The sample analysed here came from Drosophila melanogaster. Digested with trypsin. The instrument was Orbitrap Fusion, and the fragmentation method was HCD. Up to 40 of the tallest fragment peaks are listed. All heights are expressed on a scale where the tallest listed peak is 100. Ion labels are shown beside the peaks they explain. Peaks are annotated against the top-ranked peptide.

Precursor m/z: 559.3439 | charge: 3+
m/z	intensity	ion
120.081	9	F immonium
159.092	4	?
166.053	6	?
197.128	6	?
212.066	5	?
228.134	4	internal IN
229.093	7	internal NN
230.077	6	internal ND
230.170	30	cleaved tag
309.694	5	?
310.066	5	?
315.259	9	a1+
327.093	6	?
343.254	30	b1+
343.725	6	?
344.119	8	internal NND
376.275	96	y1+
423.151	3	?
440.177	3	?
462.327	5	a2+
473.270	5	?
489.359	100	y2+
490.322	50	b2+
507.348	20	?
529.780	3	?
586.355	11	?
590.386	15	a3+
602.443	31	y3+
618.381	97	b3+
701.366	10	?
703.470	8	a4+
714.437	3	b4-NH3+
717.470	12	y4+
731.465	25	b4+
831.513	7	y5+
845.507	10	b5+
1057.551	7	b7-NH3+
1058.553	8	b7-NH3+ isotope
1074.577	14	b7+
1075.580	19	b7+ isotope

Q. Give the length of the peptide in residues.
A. The peptide has 10 residues.

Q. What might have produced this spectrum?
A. {"(+229.16)-LFQINNDLLK(+229.16)": 0.99}

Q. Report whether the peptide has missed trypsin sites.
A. No missed sites.

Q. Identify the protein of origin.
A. Mevalonate kinase (Mvk, Q7K2V9), residues 302 to 311.

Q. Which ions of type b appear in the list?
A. b1, b2, b3, b4, b5 and b7.